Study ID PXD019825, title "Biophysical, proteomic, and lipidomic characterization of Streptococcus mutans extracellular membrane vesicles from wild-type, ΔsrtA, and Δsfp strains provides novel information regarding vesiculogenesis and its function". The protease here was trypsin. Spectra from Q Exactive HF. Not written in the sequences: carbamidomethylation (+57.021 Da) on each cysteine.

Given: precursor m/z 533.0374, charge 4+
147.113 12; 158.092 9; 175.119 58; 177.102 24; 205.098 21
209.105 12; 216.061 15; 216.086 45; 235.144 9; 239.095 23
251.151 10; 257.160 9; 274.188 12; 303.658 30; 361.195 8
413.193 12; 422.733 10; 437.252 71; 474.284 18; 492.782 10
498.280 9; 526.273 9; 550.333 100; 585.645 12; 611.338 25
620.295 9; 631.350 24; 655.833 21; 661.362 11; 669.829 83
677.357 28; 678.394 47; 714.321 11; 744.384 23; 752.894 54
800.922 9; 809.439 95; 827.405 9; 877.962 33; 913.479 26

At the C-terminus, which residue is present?
That is arginine (R).

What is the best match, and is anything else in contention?
- VGFAHLQDREGQIQIYVR (99%)

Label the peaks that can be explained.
{"158.092": "y1-NH3", "175.119": "y1", "177.102": "internal-GF-CO", "205.098": "internal-GF", "209.105": "internal-AH", "251.151": "internal-HL", "257.160": "y2-NH3", "274.188": "y2", "413.193": "internal-GFAH", "437.252": "y3", "550.333": "y4", "585.645": "y14^3", "631.350": "y10^2", "661.362": "y5-NH3", "669.829": "b12^2", "677.357": "y17^3", "678.394": "y5", "744.384": "y12-NH3^2", "752.894": "y12^2", "800.922": "y13-NH3^2", "809.439": "y13^2", "877.962": "y14^2", "913.479": "y15^2"}

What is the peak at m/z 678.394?
m/z 678.394 corresponds to y5, i.e. the last 5 residues (QIYVR), charge 1+.

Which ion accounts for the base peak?
Peak at m/z 550.333, assigned y4: the last 4 residues (IYVR), charge 1+.

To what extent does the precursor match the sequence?
The error is +1.3 ppm relative to the theoretical m/z of 533.0367.